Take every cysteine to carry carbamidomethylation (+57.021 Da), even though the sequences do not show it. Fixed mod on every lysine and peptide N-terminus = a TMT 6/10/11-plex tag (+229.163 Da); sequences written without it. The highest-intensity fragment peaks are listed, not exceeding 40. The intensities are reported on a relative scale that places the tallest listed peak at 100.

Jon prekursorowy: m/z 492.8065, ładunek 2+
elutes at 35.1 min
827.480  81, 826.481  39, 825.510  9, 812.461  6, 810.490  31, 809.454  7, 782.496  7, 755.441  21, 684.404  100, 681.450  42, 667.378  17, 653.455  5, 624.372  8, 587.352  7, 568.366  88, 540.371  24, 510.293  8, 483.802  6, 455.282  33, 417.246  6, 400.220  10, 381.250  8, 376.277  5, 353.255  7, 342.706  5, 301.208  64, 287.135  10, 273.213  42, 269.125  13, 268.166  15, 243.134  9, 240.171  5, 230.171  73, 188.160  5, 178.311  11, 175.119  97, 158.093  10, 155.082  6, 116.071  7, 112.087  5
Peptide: APGILER, 0.99
PTMs: only the fixed ones
Theoretical neutral mass: 983.5967 Da
Mass error: +1.8 ppm
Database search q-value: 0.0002
Order not shown by the fragments: none
Annotated peaks: 112.087 (immonium R-NH3) | 155.082 (int PG) | 158.093 (y(1)-NH3) | 175.119 (y(1)) | 230.171 (intact tag) | 243.134 (int LE) | 268.166 (int PGI) | 273.213 (a(1)) | 287.135 (y(2)-NH3) | 301.208 (b(1)) | 342.706 (y(6) 2+) | 381.250 (int PGIL) | 400.220 (y(3)-NH3) | 417.246 (y(3)) | 455.282 (b(3)) | 483.802 (parent-H2O 2+) | 510.293 (int PGILE) | 540.371 (a(4)) | 568.366 (b(4)) | 587.352 (y(5)) | 653.455 (a(5)) | 667.378 (y(6)-NH3) | 681.450 (b(5)) | 684.404 (y(6)) | 782.496 (a(6)) | 810.490 (b(6))

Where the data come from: Source species: Arabidopsis thaliana. Conditions of this sample: strain: Col-4; material: seedlings; genotype: wild type; medium: half-strength Murashige and Skoog, 1% sucrose, agar; fraction: 5. Proteolysis: trypsin. Spectra were acquired by HCD fragmentation; the instrument was Orbitrap Fusion Lumos.